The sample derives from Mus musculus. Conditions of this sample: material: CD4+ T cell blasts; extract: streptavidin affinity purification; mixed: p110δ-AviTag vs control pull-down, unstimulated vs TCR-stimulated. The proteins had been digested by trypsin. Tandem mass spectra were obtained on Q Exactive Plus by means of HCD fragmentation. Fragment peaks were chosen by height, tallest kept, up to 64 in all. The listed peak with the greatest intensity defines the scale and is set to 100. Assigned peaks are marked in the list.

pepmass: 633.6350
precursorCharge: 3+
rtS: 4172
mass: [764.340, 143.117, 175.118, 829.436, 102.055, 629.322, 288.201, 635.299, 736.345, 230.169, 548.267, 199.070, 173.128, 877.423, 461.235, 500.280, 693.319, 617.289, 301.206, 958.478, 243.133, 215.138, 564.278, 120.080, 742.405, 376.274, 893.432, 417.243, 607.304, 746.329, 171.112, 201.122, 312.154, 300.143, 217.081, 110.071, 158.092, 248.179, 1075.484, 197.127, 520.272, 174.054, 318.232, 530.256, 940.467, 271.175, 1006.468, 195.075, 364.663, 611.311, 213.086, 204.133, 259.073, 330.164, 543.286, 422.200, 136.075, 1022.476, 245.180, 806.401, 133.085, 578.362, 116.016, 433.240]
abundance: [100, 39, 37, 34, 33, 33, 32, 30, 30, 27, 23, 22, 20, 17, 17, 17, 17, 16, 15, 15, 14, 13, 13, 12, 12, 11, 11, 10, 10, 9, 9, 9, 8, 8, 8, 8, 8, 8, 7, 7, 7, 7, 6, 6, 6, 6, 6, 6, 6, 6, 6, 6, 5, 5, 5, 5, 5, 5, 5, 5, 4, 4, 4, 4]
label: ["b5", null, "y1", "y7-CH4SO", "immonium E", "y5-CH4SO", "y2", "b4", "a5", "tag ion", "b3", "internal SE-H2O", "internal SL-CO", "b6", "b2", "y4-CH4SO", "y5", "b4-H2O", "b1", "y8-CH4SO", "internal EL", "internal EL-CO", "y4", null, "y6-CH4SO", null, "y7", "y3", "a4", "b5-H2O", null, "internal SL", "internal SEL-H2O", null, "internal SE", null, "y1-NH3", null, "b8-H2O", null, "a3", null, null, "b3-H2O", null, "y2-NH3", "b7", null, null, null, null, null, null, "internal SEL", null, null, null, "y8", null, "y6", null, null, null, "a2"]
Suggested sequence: (+229.16)-AC(+57.02)SSELESLEM(+15.99)ELR (99%)
Mods: a TMT 6/10/11-plex tag on the N-terminus, carbamidomethylation on C2 and oxidation on M11
Monoisotopic mass: 1897.8964 Da
Mass error: -7.0 ppm
Backbone bonds with an ion: 13 of 13
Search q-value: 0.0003
Protein: Gasdermin-D (Gsdmd, Q9D8T2)
Residues: 298-311
Taxon: Mus musculus
Measured neutral mass: 1897.883 Da
Order taken from the database: none